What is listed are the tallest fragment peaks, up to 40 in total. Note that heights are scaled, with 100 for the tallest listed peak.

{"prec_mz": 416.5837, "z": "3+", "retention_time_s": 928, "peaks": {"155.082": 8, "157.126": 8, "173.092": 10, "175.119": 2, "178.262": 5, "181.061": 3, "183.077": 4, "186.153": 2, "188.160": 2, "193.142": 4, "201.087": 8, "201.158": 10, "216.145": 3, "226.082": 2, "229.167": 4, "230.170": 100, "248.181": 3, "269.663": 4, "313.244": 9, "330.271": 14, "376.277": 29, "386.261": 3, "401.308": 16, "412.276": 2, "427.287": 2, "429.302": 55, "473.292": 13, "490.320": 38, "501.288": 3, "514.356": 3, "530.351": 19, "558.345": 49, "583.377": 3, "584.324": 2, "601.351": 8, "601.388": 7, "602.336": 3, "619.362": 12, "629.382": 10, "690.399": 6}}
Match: K[TMT6plex]AEAENK[TMT6plex], 75%; else [TMT6plex]-KAEAENK[TMT6plex], 10%
The fragments leave the site open.
Matched peaks for the first candidate: 173.092 [int AE-CO], 183.077 [int AE-H2O], 201.087 [int AE], 230.170 [tag ion], 330.271 [a1], 376.277 [y1], 401.308 [a2], 412.276 [b2-NH3], 429.302 [b2], 473.292 [y2-NH3], 490.320 [y2], 530.351 [a3], 558.345 [b3], 601.351 [y3-H2O], 601.388 [a4], 602.336 [y3-NH3], 619.362 [y3], 629.382 [b4], 690.399 [y4]

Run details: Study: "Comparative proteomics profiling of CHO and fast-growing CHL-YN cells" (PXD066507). Source organism: Cricetulus griseus. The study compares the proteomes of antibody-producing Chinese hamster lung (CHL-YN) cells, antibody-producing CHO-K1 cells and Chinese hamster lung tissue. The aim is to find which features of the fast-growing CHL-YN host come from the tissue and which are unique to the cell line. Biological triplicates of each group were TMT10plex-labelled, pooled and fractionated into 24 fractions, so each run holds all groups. RIPA lysis, DTT/iodoacetamide, SP3 cleanup, on-bead trypsin digestion, TMT10plex labelling, pooling, basic reversed-phase fractionation into 24 fractions; nanoLC C18 90 min gradient, Orbitrap Fusion Lumos, data-dependent top-15 HCD MS2. Conditions of this sample: tmt channels: CHO-K1-IgG cells, CHL-YN-IgG cells, lung tissue (triplicates); fraction: 24. Protease used: trypsin. Measured on Orbitrap Fusion Lumos (HCD).